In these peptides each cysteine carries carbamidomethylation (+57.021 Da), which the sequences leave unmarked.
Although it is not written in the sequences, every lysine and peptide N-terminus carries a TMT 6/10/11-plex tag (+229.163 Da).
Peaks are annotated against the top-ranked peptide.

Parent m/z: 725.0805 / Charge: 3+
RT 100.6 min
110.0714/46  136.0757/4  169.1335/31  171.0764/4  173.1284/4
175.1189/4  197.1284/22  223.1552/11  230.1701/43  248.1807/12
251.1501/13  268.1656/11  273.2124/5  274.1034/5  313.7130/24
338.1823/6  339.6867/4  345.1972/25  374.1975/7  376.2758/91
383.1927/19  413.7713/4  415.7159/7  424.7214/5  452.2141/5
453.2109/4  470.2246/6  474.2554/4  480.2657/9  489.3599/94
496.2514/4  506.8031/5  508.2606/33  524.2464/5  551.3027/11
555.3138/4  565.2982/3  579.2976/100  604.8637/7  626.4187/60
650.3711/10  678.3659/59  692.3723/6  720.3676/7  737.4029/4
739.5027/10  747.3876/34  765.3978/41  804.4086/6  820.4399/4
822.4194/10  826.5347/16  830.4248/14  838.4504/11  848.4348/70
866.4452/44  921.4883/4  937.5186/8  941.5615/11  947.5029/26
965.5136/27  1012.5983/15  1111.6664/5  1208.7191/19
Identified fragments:
  376.2758 y1 +K
  489.3599 y2 +L
  626.4187 y3 +H
  313.7130 y3^2
  739.5027 y4 +L
  826.5347 y5 +S
  413.7713 y5^2
  941.5615 y6 +D
  1012.5983 y7 +A
  506.8031 y7^2
  1111.6664 y8 +V
  1208.7191 y9 +P
  604.8637 y9^2
  345.1972 b1 +D
  508.2606 b2 +Y
  579.2976 b3 +A
  678.3659 b4 +V
  765.3978 b5 +S
  866.4452 b6 +T
  965.5136 b7 +V
  747.3876 b5-H2O
  848.4348 b6-H2O
  947.5029 b7-H2O
  480.2657 a2
  551.3027 a3
  650.3711 a4
  737.4029 a5
  838.4504 a6
  937.5186 a7
  169.1335 int. VP-CO
  197.1284 int. VP
  223.1552 int. LH-CO
  251.1501 int. LH
  268.1656 int. PVA
  274.1034 int. ADS
  338.1823 int. SLH
  383.1927 int. PVAD
  453.2109 int. DSLH
  470.2246 int. PVADS
  110.0714 imm H
  136.0757 imm Y
  230.1701 tag ion
Likeliest peptide: DYAVSTVPVADSLHLK, very high
Formula: C93[13C]8H163N21[15N]2O29; Explained intensity: 90%; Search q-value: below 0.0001; Protein: N(G),N(G)-dimethylarginine dimethylaminohydrolase 1 (Ddah1, Q9CWS0); Protein's organism: Mus musculus

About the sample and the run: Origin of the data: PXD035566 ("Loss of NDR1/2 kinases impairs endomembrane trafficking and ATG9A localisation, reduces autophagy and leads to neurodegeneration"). Sample source (organism): Mus musculus. Experimental condition: strain: C57BL/6J background; material: hippocampus; time: postnatal day 20; extract: total proteome (phospho-enrichment flow-through), high-pH reversed-phase fraction; tmt mix: 5 control and 5 Ndr1/2 double knockout hippocampi; fraction: high-pH fraction 4. Digestion enzyme: trypsin. Fragmentation was carried out by HCD, with Orbitrap Eclipse as the instrument.